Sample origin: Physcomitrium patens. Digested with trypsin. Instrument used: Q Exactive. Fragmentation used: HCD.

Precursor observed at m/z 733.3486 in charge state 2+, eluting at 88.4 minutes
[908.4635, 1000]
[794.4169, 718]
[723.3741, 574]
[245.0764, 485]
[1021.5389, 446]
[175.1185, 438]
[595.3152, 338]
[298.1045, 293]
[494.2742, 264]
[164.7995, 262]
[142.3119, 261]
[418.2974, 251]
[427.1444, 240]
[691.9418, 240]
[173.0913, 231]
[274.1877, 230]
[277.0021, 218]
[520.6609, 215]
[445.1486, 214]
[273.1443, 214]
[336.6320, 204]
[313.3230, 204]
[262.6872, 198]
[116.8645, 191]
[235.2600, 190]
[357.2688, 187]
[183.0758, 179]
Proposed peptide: EADELNAQTGYVR
Confidence: 99%
Close rivals: none
Formula: C61H96N18O24; Precursor error: -1.3 ppm; Cleavages seen: 8 of 12; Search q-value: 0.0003; Protein: Glucose-6-phosphate 1-dehydrogenase (LOC112276726, A0A2K1IG21); Location: 491-503; Organism: Physcomitrium patens; Observed mass: 1464.683 Da; Stretches of unproven order: E1-E4, G10-Y11
Fragment matches:
[908.4635, 1000] "y8"
[794.4169, 718] "y7"
[723.3741, 574] "y6"
[245.0764, 485] "int. DE"
[1021.5389, 446] "y9"
[175.1185, 438] "y1"
[595.3152, 338] "y5"
[298.1045, 293] "b3-H2O"
[494.2742, 264] "y4"
[164.7995, 262] "?"
[142.3119, 261] "?"
[418.2974, 251] "?"
[427.1444, 240] "b4-H2O"
[691.9418, 240] "?"
[173.0913, 231] "a2"
[274.1877, 230] "y2"
[277.0021, 218] "?"
[520.6609, 215] "?"
[445.1486, 214] "b4"
[273.1443, 214] "?"
[336.6320, 204] "?"
[313.3230, 204] "?"
[262.6872, 198] "?"
[116.8645, 191] "?"
[235.2600, 190] "?"
[357.2688, 187] "?"
[183.0758, 179] "b2-H2O"